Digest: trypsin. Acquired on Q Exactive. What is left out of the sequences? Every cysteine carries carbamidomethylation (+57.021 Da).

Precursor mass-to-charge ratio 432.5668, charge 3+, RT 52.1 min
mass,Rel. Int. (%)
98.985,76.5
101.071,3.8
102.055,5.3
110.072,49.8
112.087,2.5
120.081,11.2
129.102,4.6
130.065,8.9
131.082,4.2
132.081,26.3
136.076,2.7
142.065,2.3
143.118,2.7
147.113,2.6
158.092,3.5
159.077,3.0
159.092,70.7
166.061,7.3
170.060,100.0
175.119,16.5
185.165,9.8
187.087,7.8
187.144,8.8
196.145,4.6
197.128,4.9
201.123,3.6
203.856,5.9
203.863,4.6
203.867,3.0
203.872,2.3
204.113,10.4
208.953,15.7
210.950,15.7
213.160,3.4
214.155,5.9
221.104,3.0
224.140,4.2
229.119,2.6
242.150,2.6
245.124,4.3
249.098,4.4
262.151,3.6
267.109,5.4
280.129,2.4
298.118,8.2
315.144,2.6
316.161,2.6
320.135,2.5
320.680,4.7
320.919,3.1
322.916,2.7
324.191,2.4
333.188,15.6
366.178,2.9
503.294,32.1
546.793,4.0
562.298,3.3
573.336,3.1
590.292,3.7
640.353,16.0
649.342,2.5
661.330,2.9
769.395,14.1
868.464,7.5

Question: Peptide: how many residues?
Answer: 11 residues in total.

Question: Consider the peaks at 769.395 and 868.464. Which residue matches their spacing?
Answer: Difference 99.069, in line with valine (V) (residue mass 99.068).

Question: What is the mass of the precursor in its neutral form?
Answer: The neutral mass is 1294.679 Da, from (m/z − 1.00728) × 3.

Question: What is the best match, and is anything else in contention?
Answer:
1) WQLVEHAVASR, secure

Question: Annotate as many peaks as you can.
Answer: 101.071 [Imm-Q] | 102.055 [Imm-E] | 110.072 [Imm-H] | 112.087 [Imm-R-NH3] | 158.092 [y1-NH3] | 159.092 [Imm-W] | 175.119 [y1] | 242.150 [internal AVA] | 245.124 [y2-NH3] | 262.151 [y2] | 298.118 [b2-NH3] | 315.144 [b2] | 316.161 [y3-NH3] | 320.680 [y6^2] | 333.188 [y3] | 366.178 [internal VEH] | 503.294 [y5] | 546.793 [y10-NH3^2] | 640.353 [y6] | 769.395 [y7] | 868.464 [y8]